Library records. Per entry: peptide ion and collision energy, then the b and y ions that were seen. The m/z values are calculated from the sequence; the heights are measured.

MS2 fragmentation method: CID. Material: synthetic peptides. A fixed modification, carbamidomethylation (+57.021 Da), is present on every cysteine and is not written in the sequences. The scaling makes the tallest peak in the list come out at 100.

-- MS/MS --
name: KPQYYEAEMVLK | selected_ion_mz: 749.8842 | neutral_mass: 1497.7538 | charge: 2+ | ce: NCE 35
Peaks
1. 226.155(8.42) b2
2. 260.197(14.09) y2
3. 354.214(2.46) b3
4. 359.265(4.68) y3
5. 405.195(0.23) b6++
6. 410.218(0.34) y7++
7. 440.714(1.06) b7++
8. 490.306(24.05) y4
9. 505.235(4.27) b8++
10. 517.277(6.02) b4
11. 570.755(10.80) b9++
12. 573.281(0.60) y9++
13. 619.348(5.59) y5
14. 620.289(7.21) b10++
15. 637.310(3.78) y10++
16. 676.831(8.73) b11++
17. 680.340(5.47) b5
18. 685.837(100.00) y11++
19. 690.385(17.15) y6
20. 809.383(9.54) b6
21. 819.428(12.79) y7
22. 880.420(4.05) b7
23. 982.491(26.93) y8
24. 1009.463(32.62) b8
25. 1140.503(26.29) b9
26. 1145.555(47.95) y9
27. 1239.571(47.90) b10
28. 1273.613(25.24) y10
29. 1352.656(31.32) b11
30. 1370.666(27.88) y11

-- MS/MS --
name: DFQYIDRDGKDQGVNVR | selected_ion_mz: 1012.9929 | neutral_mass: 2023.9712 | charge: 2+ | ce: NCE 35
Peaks
1. 388.230(1.53) y3
2. 391.161(1.59) b3
3. 458.254(0.56) y8++
4. 487.299(0.77) y4
5. 544.278(3.76) y10++
6. 544.320(3.76) y5
7. 554.225(5.08) b4
8. 555.746(2.23) b9++
9. 622.329(39.82) y11++
10. 667.309(2.71) b5
11. 672.379(100.00) y6
12. 677.307(0.32) b11++
13. 736.384(0.52) y13++
14. 741.336(1.00) b12++
15. 782.336(2.36) b6
16. 787.406(19.06) y7
17. 876.403(0.81) b15++
18. 915.501(1.95) y8
19. 925.937(2.44) b16++
20. 938.437(20.62) b7
21. 955.479(77.10) y16++
22. 972.522(74.02) y9
23. 1053.464(56.20) b8
24. 1087.549(6.16) y10
25. 1110.485(1.67) b9
26. 1238.580(20.83) b10
27. 1243.650(2.72) y11
28. 1353.607(56.45) b11
29. 1358.677(0.62) y12
30. 1481.666(0.64) b12
31. 1538.687(0.46) b13
32. 1637.755(0.71) b14
33. 1751.798(0.28) b15
34. 1850.867(3.05) b16

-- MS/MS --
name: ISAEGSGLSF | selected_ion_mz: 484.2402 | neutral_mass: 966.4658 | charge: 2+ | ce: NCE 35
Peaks
1. 166.086(21.39) y1
2. 201.123(6.03) b2
3. 253.118(43.46) y2
4. 272.160(4.12) b3
5. 366.202(5.98) y3
6. 401.203(53.32) b4
7. 423.224(98.93) y4
8. 458.225(17.94) b5
9. 510.256(10.66) y5
10. 545.257(100.00) b6
11. 567.277(49.71) y6
12. 602.278(5.49) b7
13. 696.320(8.51) y7
14. 715.362(51.22) b8
15. 767.357(2.63) y8
16. 802.394(43.16) b9
17. 854.389(4.72) y9

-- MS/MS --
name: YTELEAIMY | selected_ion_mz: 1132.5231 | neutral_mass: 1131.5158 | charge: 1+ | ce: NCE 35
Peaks
1. 394.161(1.00) b3
2. 426.206(0.44) y3
3. 497.243(0.58) y4
4. 507.245(3.40) b4
5. 626.285(1.61) y5
6. 636.288(4.60) b5
7. 707.325(33.03) b6
8. 739.370(1.29) y6
9. 820.409(100.00) b7
10. 868.412(0.76) y7
11. 951.449(88.57) b8
12. 969.460(0.29) y8

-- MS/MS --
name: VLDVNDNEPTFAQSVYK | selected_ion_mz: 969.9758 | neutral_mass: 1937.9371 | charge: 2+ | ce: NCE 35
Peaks
1. 310.176(4.35) y2
2. 328.187(3.54) b3
3. 409.245(2.21) y3
4. 427.255(2.73) b4
5. 472.248(0.04) y8++
6. 496.277(11.46) y4
7. 520.774(0.25) y9++
8. 541.298(2.17) b5
9. 585.295(0.21) y10++
10. 624.335(8.44) y5
11. 642.317(0.34) y11++
12. 656.325(4.39) b6
13. 695.372(18.86) y6
14. 699.830(0.14) y12++
15. 756.852(3.95) y13++
16. 770.368(2.81) b7
17. 842.441(8.02) y7
18. 899.411(19.14) b8
19. 920.442(1.39) y16++
20. 943.488(3.82) y8
21. 996.463(0.60) b9
22. 1040.541(100.00) y9
23. 1097.511(2.13) b10
24. 1169.584(16.67) y10
25. 1244.579(4.88) b11
26. 1283.627(13.43) y11
27. 1315.616(5.16) b12
28. 1398.654(10.46) y12
29. 1443.675(5.30) b13
30. 1512.697(18.27) y13
31. 1530.707(1.29) b14
32. 1611.765(3.57) y14
33. 1629.776(4.64) b15
34. 1726.792(1.79) y15
35. 1792.839(2.10) b16

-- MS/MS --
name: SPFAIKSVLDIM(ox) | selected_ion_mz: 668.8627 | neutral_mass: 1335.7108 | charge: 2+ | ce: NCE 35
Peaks
1. 279.137(34.25) y2
2. 332.160(9.34) b3
3. 366.208(0.20) b7++
4. 394.164(33.79) y3
5. 403.198(20.51) b4
6. 411.225(0.46) y7++
7. 467.768(0.56) y8++
8. 472.284(1.09) b9++
9. 503.286(1.65) y9++
10. 507.248(45.39) y4
11. 516.282(37.48) b5
12. 529.798(20.80) b10++
13. 576.820(6.00) y10++
14. 586.340(35.38) b11++
15. 606.317(10.90) y5
16. 625.347(6.59) y11++
17. 644.377(17.75) b6
18. 693.349(17.65) y6
19. 731.409(10.46) b7
20. 821.444(41.89) y7
21. 830.477(35.55) b8
22. 934.528(26.20) y8
23. 943.561(84.18) b9
24. 1005.565(16.70) y9
25. 1058.588(63.67) b10
26. 1152.633(7.48) y10
27. 1171.672(100.00) b11
28. 1249.686(0.06) y11

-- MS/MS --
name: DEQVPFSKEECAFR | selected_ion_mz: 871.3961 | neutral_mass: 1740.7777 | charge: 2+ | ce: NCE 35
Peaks
1. 245.077(0.73) b2
2. 322.187(0.79) y2
3. 373.135(15.91) b3
4. 393.224(0.75) y3
5. 466.230(0.10) b8++
6. 470.221(0.82) y7++
7. 472.204(6.57) b4
8. 513.737(1.46) y8++
9. 553.255(4.87) y4
10. 569.257(0.53) b5
11. 587.271(1.73) y9++
12. 595.272(0.03) b10++
13. 635.798(48.80) y10++
14. 675.288(0.18) b11++
15. 682.298(6.02) y5
16. 685.332(11.88) y11++
17. 710.806(0.13) b12++
18. 716.325(0.59) b6
19. 749.361(6.02) y12++
20. 784.340(0.52) b13++
21. 803.357(0.98) b7
22. 811.340(9.67) y6
23. 813.883(26.00) y13++
24. 931.452(0.15) b8
25. 939.435(6.72) y7
26. 1026.467(9.72) y8
27. 1060.495(2.34) b9
28. 1173.536(4.17) y9
29. 1189.537(2.31) b10
30. 1270.589(100.00) y10
31. 1349.568(0.30) b11
32. 1369.657(3.10) y11
33. 1420.605(0.48) b12
34. 1497.715(0.27) y12
35. 1567.673(0.76) b13

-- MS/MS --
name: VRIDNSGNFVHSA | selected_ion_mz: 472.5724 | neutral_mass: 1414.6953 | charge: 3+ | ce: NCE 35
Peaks
1. 177.087(2.66) y2
2. 185.134(2.44) b3++
3. 207.111(0.56) y4++
4. 256.177(4.34) b2
5. 280.645(21.91) y5++
6. 299.669(4.91) b5++
7. 314.146(22.38) y3
8. 337.666(22.34) y6++
9. 343.185(34.25) b6++
10. 366.177(19.20) y7++
11. 369.261(2.73) b3
12. 371.696(30.42) b7++
13. 409.693(15.16) y8++
14. 413.214(100.00) y4
15. 428.717(63.92) b8++
16. 466.715(2.90) y9++
17. 484.288(9.14) b4
18. 502.251(60.11) b9++
19. 524.228(0.93) y10++
20. 551.786(11.83) b10++
21. 560.283(65.77) y5
22. 580.770(4.54) y11++
23. 598.331(13.89) b5
24. 620.315(7.86) b11++
25. 658.821(3.72) y12++
26. 674.326(51.46) y6
27. 685.363(14.25) b6
28. 731.347(20.53) y7
29. 742.384(14.27) b7
30. 818.379(1.35) y8
31. 856.427(10.19) b8
32. 1003.496(0.63) b9

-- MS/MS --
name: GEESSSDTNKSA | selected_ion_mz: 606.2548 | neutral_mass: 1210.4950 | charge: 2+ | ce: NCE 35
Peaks
1. 177.087(8.53) y2
2. 187.071(11.17) b2
3. 305.182(6.88) y3
4. 316.114(8.39) b3
5. 318.153(0.21) y6++
6. 403.146(10.08) b4
7. 405.185(0.32) y8++
8. 419.225(8.98) y4
9. 448.701(0.69) y9++
10. 490.178(9.09) b5
11. 513.223(21.96) y10++
12. 518.215(8.73) b10++
13. 520.273(15.59) y5
14. 561.731(100.00) b11++
15. 577.210(9.74) b6
16. 635.299(14.78) y6
17. 692.237(9.11) b7
18. 722.332(27.25) y7
19. 793.285(8.73) b8
20. 809.364(23.65) y8
21. 896.396(31.84) y9
22. 907.328(9.62) b9
23. 1025.438(12.98) y10
24. 1035.422(57.52) b10
25. 1122.455(2.15) b11

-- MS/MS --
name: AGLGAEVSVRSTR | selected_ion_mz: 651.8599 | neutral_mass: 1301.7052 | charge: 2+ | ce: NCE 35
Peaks
1. 242.150(5.44) b3
2. 276.167(11.30) y2
3. 299.171(10.82) b4
4. 353.204(13.75) y6++
5. 363.199(34.47) y3
6. 370.208(10.34) b5
7. 402.738(100.00) y7++
8. 467.259(9.09) y8++
9. 499.251(18.24) b6
10. 514.280(4.18) b11++
11. 519.300(9.66) y4
12. 531.289(41.50) y10++
13. 564.804(3.85) b12++
14. 587.831(54.49) y11++
15. 598.320(20.85) b7
16. 616.341(27.59) y12++
17. 618.368(12.77) y5
18. 685.352(4.24) b8
19. 705.400(21.97) y6
20. 784.420(1.66) b9
21. 804.469(31.32) y7
22. 933.511(12.13) y8
23. 940.521(32.10) b10
24. 1004.548(2.72) y9
25. 1027.553(13.05) b11
26. 1061.570(5.66) y10
27. 1128.601(46.97) b12
28. 1174.654(5.64) y11